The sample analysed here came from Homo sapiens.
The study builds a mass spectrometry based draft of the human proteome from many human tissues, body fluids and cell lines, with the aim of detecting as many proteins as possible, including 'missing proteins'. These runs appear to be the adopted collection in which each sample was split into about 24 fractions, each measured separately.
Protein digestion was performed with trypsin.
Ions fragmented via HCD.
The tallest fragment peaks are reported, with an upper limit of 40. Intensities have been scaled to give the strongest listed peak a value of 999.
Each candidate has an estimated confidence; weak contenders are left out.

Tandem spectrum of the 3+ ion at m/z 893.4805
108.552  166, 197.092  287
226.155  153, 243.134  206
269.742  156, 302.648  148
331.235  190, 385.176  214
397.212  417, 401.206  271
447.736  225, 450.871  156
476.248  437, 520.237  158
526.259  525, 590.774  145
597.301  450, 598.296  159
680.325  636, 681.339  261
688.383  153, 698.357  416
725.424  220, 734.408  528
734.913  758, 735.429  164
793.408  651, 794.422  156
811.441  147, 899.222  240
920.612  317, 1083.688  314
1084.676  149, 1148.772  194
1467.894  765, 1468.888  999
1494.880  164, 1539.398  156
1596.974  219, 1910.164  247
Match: [+42.0106]-PGVTEATITGLEPGTEYTIYVIALK (prob. 60%); alternatively anything else (prob. 40%)
Precursor neutral mass: 2677.420 Da
Fragment assignments: 197.092: b2, 331.235: y3, 385.176: int(EPGT), 397.212: b4, 401.206: int(VTEA), 526.259: b5, 680.325: b7-H2O, 734.408: y13++, 734.913: y13++ isotope, 793.408: b8-H2O